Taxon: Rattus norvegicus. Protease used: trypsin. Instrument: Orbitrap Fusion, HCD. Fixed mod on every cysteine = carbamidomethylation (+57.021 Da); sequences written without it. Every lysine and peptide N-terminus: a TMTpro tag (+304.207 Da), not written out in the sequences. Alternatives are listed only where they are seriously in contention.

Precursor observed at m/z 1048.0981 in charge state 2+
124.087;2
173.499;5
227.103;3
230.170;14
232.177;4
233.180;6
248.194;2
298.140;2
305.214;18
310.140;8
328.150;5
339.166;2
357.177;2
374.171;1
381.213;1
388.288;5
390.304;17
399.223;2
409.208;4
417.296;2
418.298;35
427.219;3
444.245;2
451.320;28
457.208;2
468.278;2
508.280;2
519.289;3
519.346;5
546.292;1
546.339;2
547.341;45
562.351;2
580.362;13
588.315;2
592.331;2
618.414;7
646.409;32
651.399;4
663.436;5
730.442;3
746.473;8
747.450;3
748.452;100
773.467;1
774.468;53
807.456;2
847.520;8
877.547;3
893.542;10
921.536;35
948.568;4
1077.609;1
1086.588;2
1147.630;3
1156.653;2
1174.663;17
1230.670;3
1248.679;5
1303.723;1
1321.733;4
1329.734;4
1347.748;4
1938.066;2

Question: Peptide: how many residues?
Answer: 13 amino acid residues.

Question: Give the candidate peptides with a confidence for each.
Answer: IEVQFPETVPAEK
Estimated probability: 99%

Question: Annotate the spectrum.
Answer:
* 451.320 = y1
* 580.362 = y2
* 651.399 = y3
* 748.452 = y4
* 847.520 = y5
* 948.568 = y6
* 1077.609 = y7
* 1174.663 = y8
* 1321.733 = y9
* 418.298 = b1
* 547.341 = b2
* 646.409 = b3
* 774.468 = b4
* 921.536 = b5
* 1147.630 = b7
* 1248.679 = b8
* 1347.748 = b9
* 562.351 = y2-H2O
* 730.442 = y4-H2O
* 1156.653 = y8-H2O
* 1303.723 = y9-H2O
* 1230.670 = b8-H2O
* 1329.734 = b9-H2O
* 390.304 = a1
* 519.346 = a2
* 618.414 = a3
* 746.473 = a4
* 893.542 = a5
* 227.103 = internal PE
* 298.140 = internal PAE
* 310.140 = internal PET-H2O
* 328.150 = internal PET
* 339.166 = internal EVQ-H2O
* 357.177 = internal EVQ
* 374.171 = internal FPE
* 427.219 = internal PETV
* 305.214 = intact tag